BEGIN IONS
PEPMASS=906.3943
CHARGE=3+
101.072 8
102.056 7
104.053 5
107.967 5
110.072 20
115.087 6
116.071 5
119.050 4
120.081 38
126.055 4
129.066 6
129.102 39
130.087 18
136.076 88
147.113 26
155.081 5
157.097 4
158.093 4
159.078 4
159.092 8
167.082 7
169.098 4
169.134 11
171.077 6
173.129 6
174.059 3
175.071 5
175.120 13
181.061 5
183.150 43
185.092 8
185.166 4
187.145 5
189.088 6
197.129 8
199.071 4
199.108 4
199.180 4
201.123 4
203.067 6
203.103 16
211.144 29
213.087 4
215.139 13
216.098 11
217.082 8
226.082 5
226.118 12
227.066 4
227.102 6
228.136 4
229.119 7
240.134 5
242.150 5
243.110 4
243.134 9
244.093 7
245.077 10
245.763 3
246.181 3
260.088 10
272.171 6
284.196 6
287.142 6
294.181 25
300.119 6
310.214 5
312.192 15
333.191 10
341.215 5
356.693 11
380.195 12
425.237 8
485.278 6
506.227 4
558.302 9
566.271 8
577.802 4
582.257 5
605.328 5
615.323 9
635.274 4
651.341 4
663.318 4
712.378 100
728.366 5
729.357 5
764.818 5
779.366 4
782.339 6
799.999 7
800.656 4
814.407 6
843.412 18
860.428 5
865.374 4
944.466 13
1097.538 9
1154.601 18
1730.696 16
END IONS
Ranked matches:
1. KM(+15.99)TEEFDEDSGDYPLTMPGPQWK	0.99
Modified residues: oxidation on M2; Molecular formula: C119H173N27O42S2; Calculated mass: 2716.1673 Da; Precursor error: -2.3 ppm; Bonds covered: 11 of 22
Peaks accounted for:
712.378  y(6)
136.076  imm Y
129.102  y(1)-H2O
120.081  imm F
147.113  y(1)
294.181  internal-PLT-H2O
1154.601  y(10)
130.087  y(1)-NH3
843.412  y(7)
312.192  internal-PLT
944.466  y(8)
380.195  internal-PGPQ
356.693  y(6)++
333.191  y(2)
260.088  internal-DSG
558.302  y(4)
615.323  y(5)
101.072  imm Q
159.092  imm W
566.271  internal-PGPQW
102.056  imm E
782.339  b(6)
104.053  imm M
577.802  y(10)++
635.274  b(5)
506.227  b(4)

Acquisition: The sample was taken from Homo sapiens. Sample conditions: strain: HCT116 RAD21-mAID-mClover OsTIR1; material: chromatin-bound protein immunoprecipitate. Digested with trypsin. Instrument | Q Exactive. Fragment peaks have been charge-reduced to 1+ wherever their charge could be determined.